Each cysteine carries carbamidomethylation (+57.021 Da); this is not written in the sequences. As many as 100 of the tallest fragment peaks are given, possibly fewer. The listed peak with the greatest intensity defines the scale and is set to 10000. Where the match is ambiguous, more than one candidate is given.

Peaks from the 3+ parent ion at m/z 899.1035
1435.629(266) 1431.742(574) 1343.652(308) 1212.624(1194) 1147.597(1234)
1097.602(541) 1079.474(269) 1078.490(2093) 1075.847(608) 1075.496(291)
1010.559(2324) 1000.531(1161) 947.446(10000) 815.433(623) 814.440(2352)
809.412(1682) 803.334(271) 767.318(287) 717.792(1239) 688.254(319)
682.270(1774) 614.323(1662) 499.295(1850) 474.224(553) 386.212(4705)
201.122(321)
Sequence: SLATGKDLDVFLGNWMPTMENDIK
Probability correct: 90%
Molecular formula: C119H187N29O38S2
Explained intensity: 47%
Cleavages seen: 7 of 23
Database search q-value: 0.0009
Source protein: Choline / betaine / carnitine ABC transporter-substrate binding protein (cbcX, Q88R38)
Position in protein: 71-94
Measured neutral mass: 2694.289 Da
Order not shown by the fragments: S1-L2, A3-V10, G13-N14, P17-K24
Labelled peaks:
201.122	b2
474.224	y8^2+
688.254	int(PTMEND)
809.412	b15^2+
947.446	y8
1000.531	b10
1078.490	y9
1147.597	b11
1431.742	b14
1435.629	y12

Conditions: Sample organism: Pseudomonas putida KT2440. Digestion was done with trypsin. Measurements were performed with LTQ Orbitrap XL as the instrument.